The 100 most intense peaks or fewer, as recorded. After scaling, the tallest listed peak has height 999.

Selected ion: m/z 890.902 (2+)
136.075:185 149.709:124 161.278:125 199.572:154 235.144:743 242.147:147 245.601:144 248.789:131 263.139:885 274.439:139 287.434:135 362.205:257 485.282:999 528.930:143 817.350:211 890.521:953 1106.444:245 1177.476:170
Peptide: YVVLEAC(cam)EGC(cam)DPVNR 90%
Theoretical neutral mass: 1779.7920 Da
Explained intensity: 63%
Bond coverage: 6 of 14
Measured neutral mass: 1779.789 Da
Residues whose order the peaks leave open: Y1-V2, L4-E5, C7-E8, G9-D11, P12-R15
Peak annotations: 485.282 = y4+, 263.139 = b2+, 235.144 = a2+, 362.205 = b3+, 1106.444 = y9+, 817.350 = y7+, 136.075 = immonium Y, 1177.476 = y10+

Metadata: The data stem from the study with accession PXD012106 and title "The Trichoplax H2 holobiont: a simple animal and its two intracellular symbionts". Sample organism: Trichoplax sp. H2. Conditions of this sample: material: whole animals. Proteolysis was carried out with trypsin. Recorded with HCD fragmentation (instrument: Q Exactive).